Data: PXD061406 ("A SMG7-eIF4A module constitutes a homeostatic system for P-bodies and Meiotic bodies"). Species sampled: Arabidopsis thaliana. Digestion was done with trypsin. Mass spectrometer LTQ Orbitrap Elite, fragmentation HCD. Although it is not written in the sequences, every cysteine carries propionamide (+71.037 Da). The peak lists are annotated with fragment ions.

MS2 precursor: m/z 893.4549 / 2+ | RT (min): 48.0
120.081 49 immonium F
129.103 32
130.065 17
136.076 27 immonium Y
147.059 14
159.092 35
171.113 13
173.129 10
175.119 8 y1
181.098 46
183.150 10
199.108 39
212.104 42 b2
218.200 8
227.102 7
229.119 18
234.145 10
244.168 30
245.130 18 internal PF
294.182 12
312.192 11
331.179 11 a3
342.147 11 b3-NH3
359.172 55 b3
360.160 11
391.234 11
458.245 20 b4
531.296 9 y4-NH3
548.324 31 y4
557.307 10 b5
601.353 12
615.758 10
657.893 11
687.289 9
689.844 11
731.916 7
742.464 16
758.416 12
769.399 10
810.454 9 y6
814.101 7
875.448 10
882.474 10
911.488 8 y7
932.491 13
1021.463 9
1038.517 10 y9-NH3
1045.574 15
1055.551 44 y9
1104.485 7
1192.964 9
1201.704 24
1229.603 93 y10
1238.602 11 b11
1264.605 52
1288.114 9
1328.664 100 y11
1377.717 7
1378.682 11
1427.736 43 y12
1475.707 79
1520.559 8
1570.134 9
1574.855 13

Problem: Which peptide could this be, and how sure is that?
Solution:
  NPFVVCGSTYVPIYR - 0.99

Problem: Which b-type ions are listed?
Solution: b2, b3, b4, b5 and b11.

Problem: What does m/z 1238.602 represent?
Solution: At m/z 1238.602: b11, corresponding to the first 11 residues (NPFVVCGSTYV), charge 1+.

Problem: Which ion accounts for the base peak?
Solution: m/z 1328.664 is due to y11, that is, the last 11 residues (VCGSTYVPIYR), charge 1+.